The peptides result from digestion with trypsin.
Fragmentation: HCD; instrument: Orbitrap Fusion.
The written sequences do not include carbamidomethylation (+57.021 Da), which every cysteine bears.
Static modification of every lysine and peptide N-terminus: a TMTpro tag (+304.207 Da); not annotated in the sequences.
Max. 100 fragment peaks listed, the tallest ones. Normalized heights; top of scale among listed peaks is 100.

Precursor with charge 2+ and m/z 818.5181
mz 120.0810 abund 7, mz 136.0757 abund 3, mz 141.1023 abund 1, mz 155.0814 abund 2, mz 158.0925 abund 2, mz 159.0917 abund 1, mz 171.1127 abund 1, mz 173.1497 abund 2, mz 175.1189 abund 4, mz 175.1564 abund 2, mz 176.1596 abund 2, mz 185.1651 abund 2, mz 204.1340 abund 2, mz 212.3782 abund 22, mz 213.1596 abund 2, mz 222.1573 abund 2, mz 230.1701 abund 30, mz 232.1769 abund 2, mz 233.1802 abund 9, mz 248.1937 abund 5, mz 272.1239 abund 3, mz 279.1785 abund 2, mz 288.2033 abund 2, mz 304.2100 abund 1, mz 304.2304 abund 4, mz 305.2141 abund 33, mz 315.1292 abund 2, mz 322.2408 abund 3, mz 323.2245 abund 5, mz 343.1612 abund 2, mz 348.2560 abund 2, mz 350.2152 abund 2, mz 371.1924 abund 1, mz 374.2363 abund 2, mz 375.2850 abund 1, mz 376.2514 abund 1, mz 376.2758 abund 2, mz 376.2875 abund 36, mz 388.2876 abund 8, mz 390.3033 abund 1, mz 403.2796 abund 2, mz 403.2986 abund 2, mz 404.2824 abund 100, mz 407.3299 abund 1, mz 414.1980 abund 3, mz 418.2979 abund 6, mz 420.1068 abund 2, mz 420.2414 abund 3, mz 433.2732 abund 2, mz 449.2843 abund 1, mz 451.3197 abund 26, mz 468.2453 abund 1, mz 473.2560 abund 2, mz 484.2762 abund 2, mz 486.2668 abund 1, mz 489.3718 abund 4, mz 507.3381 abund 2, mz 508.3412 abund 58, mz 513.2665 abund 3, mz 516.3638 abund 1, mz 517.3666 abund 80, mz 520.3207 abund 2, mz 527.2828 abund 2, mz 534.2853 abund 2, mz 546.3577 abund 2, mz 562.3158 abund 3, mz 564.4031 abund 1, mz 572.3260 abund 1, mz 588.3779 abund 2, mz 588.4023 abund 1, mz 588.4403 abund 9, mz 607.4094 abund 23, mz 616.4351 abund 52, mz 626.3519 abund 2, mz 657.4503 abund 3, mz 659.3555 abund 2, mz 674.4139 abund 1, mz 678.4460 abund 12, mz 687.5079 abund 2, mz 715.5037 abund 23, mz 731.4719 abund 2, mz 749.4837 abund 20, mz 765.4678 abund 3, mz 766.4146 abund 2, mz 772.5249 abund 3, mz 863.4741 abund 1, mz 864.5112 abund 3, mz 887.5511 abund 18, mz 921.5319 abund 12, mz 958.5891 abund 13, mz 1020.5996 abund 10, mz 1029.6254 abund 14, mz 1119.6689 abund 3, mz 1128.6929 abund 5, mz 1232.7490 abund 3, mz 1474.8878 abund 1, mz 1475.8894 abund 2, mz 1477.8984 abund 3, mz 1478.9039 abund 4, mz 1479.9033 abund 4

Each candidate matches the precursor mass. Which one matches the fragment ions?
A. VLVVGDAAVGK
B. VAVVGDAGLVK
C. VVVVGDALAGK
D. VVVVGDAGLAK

Candidate A. Counting the matched b and y ions gives 19 for A, 3 for B, 5 for C and 3 for D.

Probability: 0.99
Identified fragments:
171.1127: internal AV
185.1651: internal LV-CO
213.1596: internal LV
272.1239: internal VGD
305.2141: intact tag
315.1292: internal GDAA
343.1612: internal VGDA
371.1924: internal VVGD
376.2875: a1
404.2824: b1
451.3197: y1
489.3718: a2
508.3412: y2
517.3666: b2
588.4403: a3
607.4094: y3
616.4351: b3
678.4460: y4
687.5079: a4
715.5037: b4
749.4837: y5
772.5249: b5
864.5112: y6
887.5511: b6
921.5319: y7
958.5891: b7
1020.5996: y8
1029.6254: b8
1119.6689: y9
1128.6929: b9
1232.7490: y10